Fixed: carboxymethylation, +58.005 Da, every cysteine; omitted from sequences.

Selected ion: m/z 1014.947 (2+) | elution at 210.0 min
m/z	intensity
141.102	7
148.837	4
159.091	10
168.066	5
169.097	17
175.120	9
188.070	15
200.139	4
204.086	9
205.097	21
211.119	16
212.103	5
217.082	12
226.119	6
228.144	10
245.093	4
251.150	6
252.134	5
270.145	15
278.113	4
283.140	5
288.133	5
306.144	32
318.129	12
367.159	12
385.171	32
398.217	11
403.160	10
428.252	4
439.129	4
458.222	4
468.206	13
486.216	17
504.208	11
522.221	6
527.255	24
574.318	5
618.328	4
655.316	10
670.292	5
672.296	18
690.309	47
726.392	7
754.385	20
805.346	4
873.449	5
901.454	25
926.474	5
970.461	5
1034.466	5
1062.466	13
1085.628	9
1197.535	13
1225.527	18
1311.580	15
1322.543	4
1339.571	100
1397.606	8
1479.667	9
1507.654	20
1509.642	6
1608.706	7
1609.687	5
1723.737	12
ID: ARPSDQVFCYNPATDTW (firm, 99%)
Explained intensity: 79% | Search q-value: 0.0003 | Source protein: Kelch repeat and BTB domain containing 11 (KBTBD11, A0A8I3XE73) | Position in protein: 383-399 | Organism: Callithrix jacchus | Neutral mass: 2027.879 Da | Peptide ends: one end was not made by the enzyme | Stretches of unproven order: A1-R2, P3-D5, P12-A13
Identified fragments: 205.097 y1; 306.144 y2; 522.221 y4; 690.309 y6; 228.144 b2; 527.255 b5; 655.316 b6; 754.385 b7; 901.454 b8; 1062.466 b9; 1225.527 b10; 1339.571 b11; 670.292 b11(2+); 1507.654 b13; 1608.706 b14; 1723.737 b15; 288.133 y2-H2O; 403.160 y3-H2O; 504.208 y4-H2O; 672.296 y6-H2O; 211.119 b2-NH3; 1322.543 b11-NH3; 726.392 a7; 1034.466 a9; 1197.535 a10; 1311.580 a11; 1479.667 a13; 141.102 internal PA-CO; 169.097 internal PA; 212.103 internal NP; 217.082 internal TD; 252.134 internal PAT-H2O; 270.145 internal PAT; 278.113 internal YN; 283.140 internal NPA; 318.129 internal TDT; 385.171 internal PATD; 439.129 internal CYN; 486.216 internal PATDT; 159.091 Imm-W

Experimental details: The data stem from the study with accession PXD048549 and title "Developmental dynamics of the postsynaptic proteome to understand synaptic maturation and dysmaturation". Organisms in this study: Callithrix jacchus and Mus musculus. Postsynaptic density purified by differential and sucrose gradient centrifugation; reduction, carboxymethylation, desalting, trypsin digestion; nano-LC C18 250 min gradient on Q Exactive HF-X, positive mode, top-10 data-dependent acquisition, label-free quantification. Recorded for this sample: health: normal; time: adult; extract: postsynaptic density fraction. The protein sample was treated with trypsin for digestion. Instrument and fragmentation method: Q Exactive HF-X, HCD.